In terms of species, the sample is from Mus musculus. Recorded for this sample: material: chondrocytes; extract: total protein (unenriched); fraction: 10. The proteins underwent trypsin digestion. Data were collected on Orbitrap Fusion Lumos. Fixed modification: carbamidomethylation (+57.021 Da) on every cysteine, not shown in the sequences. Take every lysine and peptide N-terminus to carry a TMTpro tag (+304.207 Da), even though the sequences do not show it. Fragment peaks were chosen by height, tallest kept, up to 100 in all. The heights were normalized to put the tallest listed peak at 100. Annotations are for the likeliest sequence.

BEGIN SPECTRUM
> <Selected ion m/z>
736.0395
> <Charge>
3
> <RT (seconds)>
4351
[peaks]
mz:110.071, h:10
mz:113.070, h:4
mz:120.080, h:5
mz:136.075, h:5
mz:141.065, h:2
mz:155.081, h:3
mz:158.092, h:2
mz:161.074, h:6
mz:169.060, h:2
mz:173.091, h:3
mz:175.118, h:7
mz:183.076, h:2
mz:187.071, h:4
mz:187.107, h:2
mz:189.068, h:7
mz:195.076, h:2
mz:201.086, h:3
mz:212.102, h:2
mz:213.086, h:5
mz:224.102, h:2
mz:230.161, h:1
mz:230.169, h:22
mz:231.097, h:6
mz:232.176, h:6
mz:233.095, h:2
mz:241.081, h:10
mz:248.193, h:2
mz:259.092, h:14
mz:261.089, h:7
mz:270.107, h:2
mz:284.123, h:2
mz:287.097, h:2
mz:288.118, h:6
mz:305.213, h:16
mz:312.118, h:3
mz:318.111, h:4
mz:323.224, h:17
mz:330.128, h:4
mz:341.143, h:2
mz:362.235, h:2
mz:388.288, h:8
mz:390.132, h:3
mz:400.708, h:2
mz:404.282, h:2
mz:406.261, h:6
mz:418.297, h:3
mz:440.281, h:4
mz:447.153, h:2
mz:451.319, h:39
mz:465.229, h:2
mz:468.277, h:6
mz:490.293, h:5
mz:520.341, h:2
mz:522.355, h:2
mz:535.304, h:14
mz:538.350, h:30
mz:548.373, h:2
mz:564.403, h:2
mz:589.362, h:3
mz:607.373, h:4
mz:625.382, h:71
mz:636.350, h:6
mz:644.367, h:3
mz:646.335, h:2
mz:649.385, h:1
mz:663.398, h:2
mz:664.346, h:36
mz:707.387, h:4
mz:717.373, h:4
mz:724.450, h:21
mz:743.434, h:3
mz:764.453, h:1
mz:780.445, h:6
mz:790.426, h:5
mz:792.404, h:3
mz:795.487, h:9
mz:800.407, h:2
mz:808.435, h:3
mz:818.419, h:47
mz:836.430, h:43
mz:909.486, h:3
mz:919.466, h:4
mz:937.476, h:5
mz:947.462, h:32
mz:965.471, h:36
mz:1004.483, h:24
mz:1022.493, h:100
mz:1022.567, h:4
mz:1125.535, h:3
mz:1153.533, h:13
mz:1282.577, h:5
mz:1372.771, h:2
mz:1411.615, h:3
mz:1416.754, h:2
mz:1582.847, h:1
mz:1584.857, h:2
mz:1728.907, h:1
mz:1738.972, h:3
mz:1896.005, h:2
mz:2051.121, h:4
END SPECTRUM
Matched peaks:
451.32	y1 +K
538.35	y2 +S
625.38	y3 +S
724.45	y4 +V
795.49	y5 +A
406.26	b1 +T
535.30	b2 +E
664.35	b3 +E
836.43	b5 +AT
965.47	b6 +E
1022.49	b7 +G
1153.53	b8 +M
1282.58	b9 +E
1411.62	b10 +E
520.34	y2-H2O
607.37	y3-H2O
646.34	b3-H2O
717.37	b4-H2O
818.42	b5-H2O
947.46	b6-H2O
1004.48	b7-H2O
636.35	a3
808.44	a5
937.48	a6
1125.54	a8
155.08	int. AT-H2O
161.07	int. GM-CO
169.06	int. EG-H2O
173.09	int. AT
183.08	int. EA-H2O
187.07	int. EG
187.11	int. VS
189.07	int. GM
201.09	int. EA
213.09	int. TE-H2O
231.10	int. TE
233.10	int. ME-CO
241.08	int. EE-H2O
259.09	int. EE
261.09	int. ME
270.11	int. TEG-H2O
288.12	int. TEG
312.12	int. EEA-H2O
318.11	int. EGM
330.13	int. EEA
390.13	int. MEE
447.15	int. EGME
305.21	intact tag
Candidate sequences: {"TEEATEGMEEAVSSK": 0.99}
Monoisotopic mass: 2205.0968 Da
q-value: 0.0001
From protein: Nucleolar RNA helicase 2 (Ddx21, Q9JIK5)
Protein's organism: Mus musculus
Neutral mass: 2205.097 Da